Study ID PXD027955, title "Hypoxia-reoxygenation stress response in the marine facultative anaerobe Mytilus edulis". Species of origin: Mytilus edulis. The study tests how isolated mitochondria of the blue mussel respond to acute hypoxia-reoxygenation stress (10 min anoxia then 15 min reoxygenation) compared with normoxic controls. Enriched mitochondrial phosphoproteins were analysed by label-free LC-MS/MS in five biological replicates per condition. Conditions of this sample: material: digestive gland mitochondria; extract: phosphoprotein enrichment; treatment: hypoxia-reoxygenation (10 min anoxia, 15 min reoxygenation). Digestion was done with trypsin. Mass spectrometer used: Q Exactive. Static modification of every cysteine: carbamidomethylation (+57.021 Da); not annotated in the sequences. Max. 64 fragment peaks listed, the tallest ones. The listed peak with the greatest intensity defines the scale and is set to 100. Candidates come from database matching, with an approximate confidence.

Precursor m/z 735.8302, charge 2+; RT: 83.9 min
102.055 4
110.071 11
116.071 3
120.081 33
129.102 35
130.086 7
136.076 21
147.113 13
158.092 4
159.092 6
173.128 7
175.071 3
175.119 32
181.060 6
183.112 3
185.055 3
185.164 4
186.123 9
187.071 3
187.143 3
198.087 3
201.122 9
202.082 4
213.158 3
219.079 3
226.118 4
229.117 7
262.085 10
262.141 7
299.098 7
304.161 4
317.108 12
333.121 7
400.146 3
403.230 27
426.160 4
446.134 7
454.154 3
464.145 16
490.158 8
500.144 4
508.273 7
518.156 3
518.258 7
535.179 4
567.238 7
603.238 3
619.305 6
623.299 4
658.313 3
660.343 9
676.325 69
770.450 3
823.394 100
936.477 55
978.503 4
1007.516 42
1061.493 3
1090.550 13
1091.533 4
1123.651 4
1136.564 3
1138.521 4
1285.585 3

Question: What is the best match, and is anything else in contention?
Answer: DSNM[+15.9949]ALFGTDVER (prob. 99%)

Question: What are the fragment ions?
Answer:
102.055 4 immonium E
110.071 11 unknown
116.071 3 unknown
120.081 33 immonium F
129.102 35 unknown
130.086 7 unknown
136.076 21 unknown
147.113 13 unknown
158.092 4 y1-NH3
159.092 6 unknown
173.128 7 unknown
175.071 3 a2
175.119 32 y1
181.060 6 unknown
183.112 3 unknown
185.055 3 b2-H2O
185.164 4 unknown
186.123 9 unknown
187.071 3 unknown
187.143 3 unknown
198.087 3 unknown
201.122 9 int(VE-CO)
202.082 4 int(SN)
213.158 3 unknown
219.079 3 int(M[+15.9949]A)
226.118 4 unknown
229.117 7 int(VE)
262.085 10 int(NM[+15.9949])
262.141 7 unknown
299.098 7 b3-H2O
304.161 4 y2
317.108 12 b3
333.121 7 int(NM[+15.9949]A)
400.146 3 b4-CH4SO
403.230 27 y3
426.160 4 unknown
446.134 7 b4-H2O
454.154 3 unknown
464.145 16 b4
490.158 8 unknown
500.144 4 unknown
508.273 7 unknown
518.156 3 b5-NH3
518.258 7 y4
535.179 4 b5
567.238 7 unknown
603.238 3 unknown
619.305 6 y5
623.299 4 unknown
658.313 3 y6-H2O
660.343 9 unknown
676.325 69 y6
770.450 3 unknown
823.394 100 y7
936.477 55 y8
978.503 4 unknown
1007.516 42 y9
1061.493 3 unknown
1090.550 13 y10-CH4SO
1091.533 4 unknown
1123.651 4 unknown
1136.564 3 unknown
1138.521 4 unknown
1285.585 3 unknown

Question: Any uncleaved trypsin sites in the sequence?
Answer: Zero.